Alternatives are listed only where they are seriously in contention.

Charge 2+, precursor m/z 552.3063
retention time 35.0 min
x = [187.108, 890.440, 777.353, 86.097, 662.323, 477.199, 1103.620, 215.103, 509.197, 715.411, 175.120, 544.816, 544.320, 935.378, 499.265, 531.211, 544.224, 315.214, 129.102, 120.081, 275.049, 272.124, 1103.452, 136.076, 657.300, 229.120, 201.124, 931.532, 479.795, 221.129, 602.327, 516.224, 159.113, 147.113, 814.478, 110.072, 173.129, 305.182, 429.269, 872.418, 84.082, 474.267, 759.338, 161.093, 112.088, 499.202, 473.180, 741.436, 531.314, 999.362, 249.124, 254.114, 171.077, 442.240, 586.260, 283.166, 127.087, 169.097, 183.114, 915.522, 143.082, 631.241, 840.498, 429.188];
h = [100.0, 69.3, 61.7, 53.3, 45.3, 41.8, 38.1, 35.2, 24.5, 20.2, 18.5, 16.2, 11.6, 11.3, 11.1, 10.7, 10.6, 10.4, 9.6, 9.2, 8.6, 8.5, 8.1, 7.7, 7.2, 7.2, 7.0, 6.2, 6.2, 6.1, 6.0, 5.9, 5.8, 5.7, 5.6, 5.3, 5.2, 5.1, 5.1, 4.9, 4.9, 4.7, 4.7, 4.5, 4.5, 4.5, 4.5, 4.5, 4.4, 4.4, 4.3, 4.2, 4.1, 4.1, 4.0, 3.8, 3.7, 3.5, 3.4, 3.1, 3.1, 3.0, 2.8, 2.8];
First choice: STTVIQNVNK
Certainty: fairly high
Explained intensity: 16%
Backbone bonds with an ion: 6 of 9
Peak identities: 147.113: y1 +K, 474.267: y4 +NVN, 602.327: y5 +Q, 715.411: y6 +I, 814.478: y7 +V, 915.522: y8 +T, 129.102: y1-H2O, 171.077: b2-H2O, 272.124: b3-H2O, 161.093: a2, 84.082: Imm-K-NH3, 86.097: Imm-L/I

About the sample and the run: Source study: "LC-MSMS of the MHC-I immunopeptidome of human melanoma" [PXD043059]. The sample was sourced from Homo sapiens. Conditions of this sample: extract: MHC class I immunoprecipitated peptides. These peptides were analyzed without prior protease digestion. Spectra were acquired on orbitrap.